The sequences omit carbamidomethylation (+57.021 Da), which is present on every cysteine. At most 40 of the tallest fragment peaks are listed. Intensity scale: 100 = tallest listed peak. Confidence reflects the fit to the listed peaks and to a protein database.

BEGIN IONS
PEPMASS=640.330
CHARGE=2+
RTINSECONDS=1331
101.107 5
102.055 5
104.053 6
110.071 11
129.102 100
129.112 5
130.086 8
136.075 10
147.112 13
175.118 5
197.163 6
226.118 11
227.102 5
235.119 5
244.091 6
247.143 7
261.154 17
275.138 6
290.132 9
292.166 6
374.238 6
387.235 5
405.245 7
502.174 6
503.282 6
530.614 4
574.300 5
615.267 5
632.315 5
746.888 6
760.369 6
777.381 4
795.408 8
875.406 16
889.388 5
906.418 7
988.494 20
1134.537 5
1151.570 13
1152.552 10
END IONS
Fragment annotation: [(101.107, "a1+"), (102.055, "Imm-E"), (129.102, "y1-H2O+"), (130.086, "y1-NH3+"), (136.075, "Imm-Y"), (147.112, "y1+"), (244.091, "internal-DQ"), (261.154, "y2+"), (275.138, "b2-NH3+"), (292.166, "b2+"), (374.238, "y3+"), (387.235, "b3-H2O+"), (405.245, "b3+"), (502.174, "internal-DQEE"), (503.282, "y4+"), (632.315, "y5+"), (760.369, "y6+"), (777.381, "b6+"), (875.406, "y7+"), (889.388, "b7-NH3+"), (906.418, "b7+"), (988.494, "y8+"), (1134.537, "y9-NH3+"), (1151.570, "y9+")]
Call: KYIDQEELNK
Reliability: 99%
Modified residues: none; Monoisotopic mass: 1278.6456 Da; Share of listed intensity explained: 73%; Backbone bonds with an ion: 9 of 9; Neutral mass: 1278.645 Da

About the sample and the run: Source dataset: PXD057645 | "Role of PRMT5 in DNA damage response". Derived from Homo sapiens. Sample details: treatment: untreated. Peptides were generated by digestion with trypsin. Instrument and fragmentation method: Orbitrap Exploris 240, HCD.